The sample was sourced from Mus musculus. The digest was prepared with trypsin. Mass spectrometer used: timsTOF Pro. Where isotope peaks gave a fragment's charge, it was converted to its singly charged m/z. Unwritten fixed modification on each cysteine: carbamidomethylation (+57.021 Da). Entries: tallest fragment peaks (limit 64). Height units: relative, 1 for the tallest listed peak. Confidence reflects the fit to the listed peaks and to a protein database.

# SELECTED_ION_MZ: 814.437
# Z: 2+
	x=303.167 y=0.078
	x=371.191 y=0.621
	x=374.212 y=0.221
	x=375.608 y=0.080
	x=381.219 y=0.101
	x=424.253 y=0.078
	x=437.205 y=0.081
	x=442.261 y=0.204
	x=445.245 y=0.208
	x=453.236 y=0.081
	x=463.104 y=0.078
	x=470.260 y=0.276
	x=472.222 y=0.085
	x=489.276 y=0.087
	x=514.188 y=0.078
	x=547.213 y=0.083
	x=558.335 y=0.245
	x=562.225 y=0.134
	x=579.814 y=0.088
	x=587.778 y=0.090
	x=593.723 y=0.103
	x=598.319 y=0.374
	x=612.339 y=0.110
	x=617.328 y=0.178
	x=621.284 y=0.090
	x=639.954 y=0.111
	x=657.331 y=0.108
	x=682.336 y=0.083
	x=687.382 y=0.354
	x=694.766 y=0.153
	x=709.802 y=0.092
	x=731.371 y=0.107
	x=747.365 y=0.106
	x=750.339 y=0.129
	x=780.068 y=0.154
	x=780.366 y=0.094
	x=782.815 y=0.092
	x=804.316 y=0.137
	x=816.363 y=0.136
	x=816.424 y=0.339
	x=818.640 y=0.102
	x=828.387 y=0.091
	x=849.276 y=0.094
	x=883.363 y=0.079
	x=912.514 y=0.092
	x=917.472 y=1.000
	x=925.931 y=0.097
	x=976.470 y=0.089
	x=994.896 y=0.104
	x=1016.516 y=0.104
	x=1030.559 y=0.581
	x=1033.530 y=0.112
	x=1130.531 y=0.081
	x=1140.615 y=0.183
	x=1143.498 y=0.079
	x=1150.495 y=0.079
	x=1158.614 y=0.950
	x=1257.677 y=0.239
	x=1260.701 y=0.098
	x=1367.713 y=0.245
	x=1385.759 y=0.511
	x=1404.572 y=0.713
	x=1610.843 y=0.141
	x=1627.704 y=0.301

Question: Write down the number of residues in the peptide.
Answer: It has 14 residues.

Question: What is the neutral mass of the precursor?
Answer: 1626.859 Da, from (m/z − 1.00728) × 2.

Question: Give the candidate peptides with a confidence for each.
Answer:
  LEQVQLTEELAAQR	firm, 99%

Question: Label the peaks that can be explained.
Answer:
371.19 b3
374.21 y3
445.25 y4
453.24 b4-NH3
470.26 b4
558.34 y5
579.81 y10++
598.32 b5
687.38 y6
816.42 y7
917.47 y8
1030.56 y9
1140.62 y10-H2O
1158.61 y10
1257.68 y11
1367.71 y12-H2O
1385.76 y12